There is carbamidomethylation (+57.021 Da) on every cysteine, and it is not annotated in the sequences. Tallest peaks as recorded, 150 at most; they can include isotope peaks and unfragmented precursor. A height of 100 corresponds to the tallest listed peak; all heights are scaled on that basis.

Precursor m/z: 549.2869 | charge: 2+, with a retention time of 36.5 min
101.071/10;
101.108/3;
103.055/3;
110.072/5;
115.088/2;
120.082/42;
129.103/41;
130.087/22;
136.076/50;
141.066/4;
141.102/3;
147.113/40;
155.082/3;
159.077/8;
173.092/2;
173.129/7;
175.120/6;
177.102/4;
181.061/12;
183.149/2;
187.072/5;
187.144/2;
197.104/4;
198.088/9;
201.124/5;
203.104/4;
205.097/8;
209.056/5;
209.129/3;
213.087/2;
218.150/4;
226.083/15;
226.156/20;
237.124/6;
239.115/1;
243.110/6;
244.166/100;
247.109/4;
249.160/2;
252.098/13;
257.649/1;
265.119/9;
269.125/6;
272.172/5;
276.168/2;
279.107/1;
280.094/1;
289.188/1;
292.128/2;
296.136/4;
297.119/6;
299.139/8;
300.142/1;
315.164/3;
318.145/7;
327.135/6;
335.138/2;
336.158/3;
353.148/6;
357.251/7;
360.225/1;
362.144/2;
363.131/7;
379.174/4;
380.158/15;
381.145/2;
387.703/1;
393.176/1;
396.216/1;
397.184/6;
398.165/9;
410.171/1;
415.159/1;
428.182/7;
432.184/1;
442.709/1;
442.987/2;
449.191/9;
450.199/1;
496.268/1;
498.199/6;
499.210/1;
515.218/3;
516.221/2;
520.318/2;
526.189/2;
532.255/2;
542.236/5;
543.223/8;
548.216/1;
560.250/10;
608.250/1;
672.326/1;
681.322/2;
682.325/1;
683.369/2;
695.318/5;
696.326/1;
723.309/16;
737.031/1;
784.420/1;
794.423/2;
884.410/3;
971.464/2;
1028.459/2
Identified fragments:
a_1: 101.071
Imm-K: 101.108
y_1-H2O: 129.103
y_1-NH3: 130.087
Imm-Y: 136.076
y_1: 147.113
internal-AT-H2O: 155.082
internal-AT: 173.092
b_2-NH3: 226.083
y_2-H2O: 226.156
internal-TY-CO: 237.124
b_2: 243.110
y_2: 244.166
internal-TY-H2O: 247.109
internal-TY: 265.119
b_3-H2O: 296.136
b_3-NH3: 297.119
internal-YY-CO: 299.139
internal-YY-CO iso1: 300.142
internal-ATY-H2O: 318.145
internal-YY: 327.135
internal-ATY: 336.158
y_3: 357.251
b_4-H2O: 397.184
b_4-NH3: 398.165
internal-TYY-H2O: 410.171
internal-TYY: 428.182
internal-NATY: 450.199
y_4: 520.318
b_5-H2O: 560.250
b_6-H2O: 723.309
y_6: 784.420
Best hit: QNATYYIPK
Estimated probability: 99%
Modified residues: none
Theoretical neutral mass: 1096.5553 Da
Intensity explained: 59%
Bond coverage: 6 of 8
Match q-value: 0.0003
Protein match: ABC transporter permease (FUT82_12470, A0AAE6M8R2)
Location: 187-195
Observed mass: 1096.559 Da
Residues whose order the peaks leave open: Q1-N2, T4-Y5

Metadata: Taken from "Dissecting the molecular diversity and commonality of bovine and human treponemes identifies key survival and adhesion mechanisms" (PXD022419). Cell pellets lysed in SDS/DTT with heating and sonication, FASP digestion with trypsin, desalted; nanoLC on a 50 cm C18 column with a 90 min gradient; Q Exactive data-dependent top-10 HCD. Conditions of this sample: material: cell pellet. Digestion: trypsin. The instrument in this experiment was Q Exactive.